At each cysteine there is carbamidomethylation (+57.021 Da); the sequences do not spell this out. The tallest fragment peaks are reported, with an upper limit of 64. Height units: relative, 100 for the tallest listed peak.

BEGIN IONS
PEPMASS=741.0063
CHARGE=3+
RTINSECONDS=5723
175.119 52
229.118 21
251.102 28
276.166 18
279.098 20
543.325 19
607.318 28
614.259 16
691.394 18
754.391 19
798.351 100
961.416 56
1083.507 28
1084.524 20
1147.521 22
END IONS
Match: HNVGFQDYIDYDFAM[Oxidation]LTR 90%
PTMs: oxidation on M15
Chemical formula: C100H141N25O31S
Theoretical neutral mass: 2219.9946 Da
Error: +1.1 ppm
Explained intensity: 84%
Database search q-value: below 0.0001
Annotated peaks: 175.119 (y1), 229.118 (ID internal), 251.102 (DY-CO internal), 276.166 (y2), 279.098 (DY internal), 543.325 (y5-CH4SO), 607.318 (y5), 754.391 (y6), 798.351 (b7), 961.416 (b8), 1083.507 (y9-CH4SO)

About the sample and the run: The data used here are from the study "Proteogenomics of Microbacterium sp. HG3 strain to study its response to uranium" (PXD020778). The material is from Microbacterium sp. Sample details: strain: HG3. The proteins had been digested by trypsin. Instrument of acquisition: Q Exactive HF.